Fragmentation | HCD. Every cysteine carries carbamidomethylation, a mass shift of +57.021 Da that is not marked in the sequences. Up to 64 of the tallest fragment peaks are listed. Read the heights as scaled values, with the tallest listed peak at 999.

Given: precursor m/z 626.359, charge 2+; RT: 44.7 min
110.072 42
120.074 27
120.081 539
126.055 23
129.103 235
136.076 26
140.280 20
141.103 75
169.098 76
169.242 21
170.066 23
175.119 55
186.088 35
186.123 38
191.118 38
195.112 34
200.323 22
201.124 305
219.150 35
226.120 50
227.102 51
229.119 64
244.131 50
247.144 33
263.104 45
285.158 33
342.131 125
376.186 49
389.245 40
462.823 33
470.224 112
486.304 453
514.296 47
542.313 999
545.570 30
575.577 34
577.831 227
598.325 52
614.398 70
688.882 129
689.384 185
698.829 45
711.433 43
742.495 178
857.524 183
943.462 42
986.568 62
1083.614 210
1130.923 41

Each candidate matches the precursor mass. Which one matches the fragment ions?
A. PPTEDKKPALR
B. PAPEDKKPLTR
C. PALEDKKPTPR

B fits best. Count the b and y ions that match: 3 for A, 11 for B and 5 for C.

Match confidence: 0.99
Peak assignments:
542.31: y9++
486.30: y4
577.83: y10++
1083.61: y9
857.52: y7
742.50: y6
342.13: internal-PED
470.22: internal-PEDK
169.10: b2
141.10: a2
614.40: y5
986.57: y8
175.12: y1
598.33: internal-PEDKK
227.10: internal-PE
244.13: internal-DK
389.25: y3